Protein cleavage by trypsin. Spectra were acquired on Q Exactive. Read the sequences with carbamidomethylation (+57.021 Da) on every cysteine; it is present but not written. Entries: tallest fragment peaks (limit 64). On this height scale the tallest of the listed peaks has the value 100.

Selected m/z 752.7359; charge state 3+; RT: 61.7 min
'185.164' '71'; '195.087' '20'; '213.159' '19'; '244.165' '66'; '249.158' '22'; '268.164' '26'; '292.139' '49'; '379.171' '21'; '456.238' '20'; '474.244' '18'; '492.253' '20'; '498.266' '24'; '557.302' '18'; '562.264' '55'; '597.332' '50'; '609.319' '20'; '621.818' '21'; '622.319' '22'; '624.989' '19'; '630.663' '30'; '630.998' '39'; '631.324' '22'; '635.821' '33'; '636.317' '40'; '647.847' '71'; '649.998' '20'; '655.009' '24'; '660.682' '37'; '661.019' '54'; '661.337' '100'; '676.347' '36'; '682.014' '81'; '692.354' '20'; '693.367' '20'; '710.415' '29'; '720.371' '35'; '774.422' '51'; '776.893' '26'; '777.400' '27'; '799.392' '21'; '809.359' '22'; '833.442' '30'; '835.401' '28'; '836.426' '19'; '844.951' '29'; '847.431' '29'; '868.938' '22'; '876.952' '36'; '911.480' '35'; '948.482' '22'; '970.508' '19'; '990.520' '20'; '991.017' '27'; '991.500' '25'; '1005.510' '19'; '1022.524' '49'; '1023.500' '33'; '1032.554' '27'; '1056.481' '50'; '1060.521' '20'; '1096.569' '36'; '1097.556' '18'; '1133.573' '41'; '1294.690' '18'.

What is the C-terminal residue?
Lysine (K).

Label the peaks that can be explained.
185.16 a2; 213.16 b2; 244.17 y2; 268.16 IPG internal; 292.14 PGH internal; 379.17 PGHS internal; 456.24 y8++; 492.25 PGHSL internal; 498.27 y5-CH4SO; 562.26 y5; 597.33 y6-CH4SO; 661.34 y6; 682.01 y19+++; 710.42 y7-CH4SO; 774.42 y7; 776.89 y14++; 777.40 y14++ isotope; 833.44 y15++; 876.95 y16++; 911.48 y8; 990.52 y19-CH4SO++; 991.02 y19-CH4SO++ isotope; 1022.52 y19++; 1032.55 y10-CH4SO; 1096.57 y10

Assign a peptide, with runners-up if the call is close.
#1 VIPGHSLSQQLGQHIVGM(ox)NPK, 99%